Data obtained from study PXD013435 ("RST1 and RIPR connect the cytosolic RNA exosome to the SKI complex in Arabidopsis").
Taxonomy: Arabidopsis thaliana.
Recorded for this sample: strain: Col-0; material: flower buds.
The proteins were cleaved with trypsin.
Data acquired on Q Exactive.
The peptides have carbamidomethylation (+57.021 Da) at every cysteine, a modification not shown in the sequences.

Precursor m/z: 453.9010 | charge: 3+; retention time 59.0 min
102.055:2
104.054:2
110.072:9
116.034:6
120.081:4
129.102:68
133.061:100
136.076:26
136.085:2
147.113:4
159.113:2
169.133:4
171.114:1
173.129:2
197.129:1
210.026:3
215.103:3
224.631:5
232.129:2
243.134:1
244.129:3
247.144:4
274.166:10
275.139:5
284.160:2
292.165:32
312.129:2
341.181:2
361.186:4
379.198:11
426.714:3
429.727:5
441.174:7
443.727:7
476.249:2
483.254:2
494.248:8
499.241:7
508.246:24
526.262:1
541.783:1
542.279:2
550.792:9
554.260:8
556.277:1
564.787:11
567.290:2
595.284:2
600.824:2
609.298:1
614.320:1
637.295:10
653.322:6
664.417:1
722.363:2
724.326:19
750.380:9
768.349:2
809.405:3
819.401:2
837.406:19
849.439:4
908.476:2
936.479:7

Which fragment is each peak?
133.061 is y1, 232.129 is y2, 292.165 is b2, 379.198 is b3, 476.249 is b4, 443.727 is b8²⁺, 508.246 is b9²⁺, 564.787 is b10²⁺, 614.320 is b11²⁺, 116.034 is y1-NH3, 215.103 is y2-NH3, 768.349 is y7-NH3, 526.262 is y10-NH3²⁺, 275.139 is b2-NH3, 361.186 is b3-H2O, 499.241 is b9-H2O²⁺, 556.277 is b10-NH3²⁺, 169.133 is PV-CO internal, 197.129 is PV internal, 243.134 is EL internal, 284.160 is SPV internal, 312.129 is SSH internal, 441.174 is SSHE internal, 637.295 is PVSSHE internal, 102.055 is imm. E, 110.072 is imm. H, 136.076 is imm. Y

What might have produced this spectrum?
YKSPVSSHELVN 99%